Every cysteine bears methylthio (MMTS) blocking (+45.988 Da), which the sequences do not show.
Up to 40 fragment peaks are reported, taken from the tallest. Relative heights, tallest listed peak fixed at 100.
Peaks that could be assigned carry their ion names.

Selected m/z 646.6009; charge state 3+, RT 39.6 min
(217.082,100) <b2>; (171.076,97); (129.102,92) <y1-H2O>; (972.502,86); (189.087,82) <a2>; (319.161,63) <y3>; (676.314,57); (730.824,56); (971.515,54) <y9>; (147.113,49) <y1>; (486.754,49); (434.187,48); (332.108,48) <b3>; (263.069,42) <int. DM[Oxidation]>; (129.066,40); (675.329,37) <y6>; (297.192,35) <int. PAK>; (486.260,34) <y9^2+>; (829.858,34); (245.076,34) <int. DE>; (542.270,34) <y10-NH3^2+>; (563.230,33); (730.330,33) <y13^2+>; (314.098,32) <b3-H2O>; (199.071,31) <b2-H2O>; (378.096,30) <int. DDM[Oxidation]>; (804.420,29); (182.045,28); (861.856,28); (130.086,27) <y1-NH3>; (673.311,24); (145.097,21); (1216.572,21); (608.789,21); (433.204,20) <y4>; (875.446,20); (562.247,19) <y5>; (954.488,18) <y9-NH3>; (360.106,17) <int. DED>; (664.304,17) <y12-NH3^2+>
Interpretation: TDDM[Oxidation]DEDEPAKLENGDK, near certain
PTMs: oxidation on M4
Calculated monoisotopic mass: 1936.7844 Da
Mass error: -1.8 ppm
Share of listed intensity explained: 58%
Cleavages seen: 9 of 16
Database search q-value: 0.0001
Precursor neutral mass: 1936.781 Da

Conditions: The material is from Marchantia polymorpha. Proteolysis was carried out with trypsin. The instrument in this experiment was Orbitrap Exploris 480; ions were fragmented by HCD.